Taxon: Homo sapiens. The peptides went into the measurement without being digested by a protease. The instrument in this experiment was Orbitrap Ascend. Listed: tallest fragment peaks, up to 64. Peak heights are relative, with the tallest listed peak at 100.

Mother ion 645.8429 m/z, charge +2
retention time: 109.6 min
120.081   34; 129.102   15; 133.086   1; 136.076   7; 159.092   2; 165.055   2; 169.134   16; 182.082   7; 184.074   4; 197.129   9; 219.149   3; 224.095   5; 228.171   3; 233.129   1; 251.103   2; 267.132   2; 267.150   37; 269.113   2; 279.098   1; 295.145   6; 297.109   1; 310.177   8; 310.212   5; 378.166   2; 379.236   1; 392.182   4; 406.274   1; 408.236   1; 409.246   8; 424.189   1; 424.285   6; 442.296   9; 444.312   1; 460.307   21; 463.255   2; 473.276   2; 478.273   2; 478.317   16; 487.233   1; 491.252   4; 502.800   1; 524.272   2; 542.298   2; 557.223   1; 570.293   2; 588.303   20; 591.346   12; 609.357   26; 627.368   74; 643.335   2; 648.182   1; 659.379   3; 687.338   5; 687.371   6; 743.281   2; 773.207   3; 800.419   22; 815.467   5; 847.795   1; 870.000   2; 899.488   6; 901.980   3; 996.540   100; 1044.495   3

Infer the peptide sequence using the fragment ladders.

For precursor m/z 645.8429 and charge 2+: neutral mass 1289.671 Da.

y series, read from the C-terminus, starting from water plus a proton (19.018):
y1 182.082: +163.064 = Y
y2 310.177: +128.095 = K
y3 409.246: +99.069 = V
y4 524.272: +115.026 = D
y5 687.338: +163.066 = Y
y6 800.419: +113.081 = L/I
y7 899.488: +99.069 = V
y8 996.540: +97.052 = P
Last y -> MH+ (whole peptide): 294.14 = a gap consistent with F + F

That gives [294.14 Da]PVLYDVKY; these steps do not settle the rest. Mass does not tell L from I, so L stands for either.

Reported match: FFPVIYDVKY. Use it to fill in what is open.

- FF: calculated 294.137, observed 294.14
The peptide's calculated mass is 1289.670 Da.

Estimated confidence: 99%
Interpreted peaks: 182.08: y1 +Y, 310.18: y2 +K, 409.25: y3 +V, 524.27: y4 +D, 687.34: y5 +Y, 800.42: y6 +I, 899.49: y7 +V, 996.54: y8 +P, 295.15: b2 +FF, 267.15: a2, 169.13: int PV-CO, 197.13: int PV, 228.17: int VK, 251.10: int YD-CO, 279.10: int YD, 310.21: int PVI, 378.17: int YDV, 392.18: int IYD, 473.28: int PVIY, 491.25: int VIYD, 588.30: int PVIYD, 687.37: int PVIYDV, 120.08: imm(F), 136.08: imm(Y)